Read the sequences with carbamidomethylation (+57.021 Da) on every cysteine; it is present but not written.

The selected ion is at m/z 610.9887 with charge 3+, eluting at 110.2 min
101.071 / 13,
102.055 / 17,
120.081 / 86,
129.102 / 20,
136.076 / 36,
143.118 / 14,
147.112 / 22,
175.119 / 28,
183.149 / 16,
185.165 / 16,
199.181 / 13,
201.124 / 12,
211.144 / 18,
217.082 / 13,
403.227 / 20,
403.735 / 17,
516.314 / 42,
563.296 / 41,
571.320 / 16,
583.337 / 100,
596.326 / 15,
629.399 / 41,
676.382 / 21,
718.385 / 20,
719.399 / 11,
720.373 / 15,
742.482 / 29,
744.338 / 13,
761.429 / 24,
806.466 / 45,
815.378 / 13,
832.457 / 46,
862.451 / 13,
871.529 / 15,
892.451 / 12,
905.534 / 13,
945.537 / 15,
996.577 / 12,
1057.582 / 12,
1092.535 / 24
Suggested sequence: LVCN(deam)GAGAAAIACVELIK
How sure: leaning, 80%
Precursor neutral mass: 1829.944 Da
Matched peaks: 832.46 is y7, 761.43 is y6, 147.11 is y1, 129.10 is y1-H2O, 102.06 is E immonium, 185.17 is a2, 571.32 is y11-NH3^2, 945.54 is y8, 744.34 is b8, 815.38 is b9

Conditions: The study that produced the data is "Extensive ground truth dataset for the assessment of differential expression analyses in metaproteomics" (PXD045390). Digestion enzyme: trypsin. Recorded with HCD fragmentation (instrument: Orbitrap Exploris 480).